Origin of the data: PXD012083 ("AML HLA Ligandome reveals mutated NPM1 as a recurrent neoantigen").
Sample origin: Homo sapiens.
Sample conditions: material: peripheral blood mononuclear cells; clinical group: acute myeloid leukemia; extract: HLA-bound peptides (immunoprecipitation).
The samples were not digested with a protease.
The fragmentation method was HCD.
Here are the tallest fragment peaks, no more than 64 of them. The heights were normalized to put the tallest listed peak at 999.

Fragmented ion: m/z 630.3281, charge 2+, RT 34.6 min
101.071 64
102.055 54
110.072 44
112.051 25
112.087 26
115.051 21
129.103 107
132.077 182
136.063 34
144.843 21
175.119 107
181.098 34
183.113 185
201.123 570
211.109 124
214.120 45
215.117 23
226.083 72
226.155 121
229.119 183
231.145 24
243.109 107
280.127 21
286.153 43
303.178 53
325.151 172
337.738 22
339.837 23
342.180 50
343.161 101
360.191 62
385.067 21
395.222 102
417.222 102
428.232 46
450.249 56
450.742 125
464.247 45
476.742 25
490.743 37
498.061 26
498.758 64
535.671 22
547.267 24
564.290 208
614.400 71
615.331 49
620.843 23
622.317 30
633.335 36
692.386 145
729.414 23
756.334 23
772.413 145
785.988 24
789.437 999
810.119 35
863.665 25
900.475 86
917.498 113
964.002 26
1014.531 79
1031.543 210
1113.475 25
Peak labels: [(175.119, "y(1)"), (303.178, "y(2)"), (417.222, "y(3)"), (564.290, "y(4)"), (692.386, "y(5)"), (789.437, "y(6)"), (395.222, "y(6)++"), (917.498, "y(7)"), (1031.543, "y(8)"), (229.119, "b(2)"), (343.161, "b(3)"), (286.153, "y(2)-NH3"), (547.267, "y(4)-NH3"), (772.413, "y(6)-NH3"), (900.475, "y(7)-NH3"), (450.742, "y(7)-NH3++"), (211.109, "b(2)-H2O"), (325.151, "b(3)-H2O"), (102.055, "a(1)"), (201.123, "a(2)"), (214.120, "int(VN)"), (226.155, "int(PK)"), (243.109, "int(NQ)"), (342.180, "int(VNQ)"), (101.071, "immonium Q"), (112.087, "immonium R-NH3")]
Rank 1: EVNQPKFNQR
Estimated confidence: 0.99
Formula: C54H86N18O17
Monoisotopic mass: 1258.6418 Da
Mass error: -0.1 ppm
Explained intensity: 70%
Bond coverage: 8 of 9
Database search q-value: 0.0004
Protein match: Regulator of nonsense transcripts 2 (UPF2, Q9HAU5)
Protein positions: 858-867
Species: Homo sapiens
Observed mass: 1258.642 Da
Residues the ladder does not order: E1-V2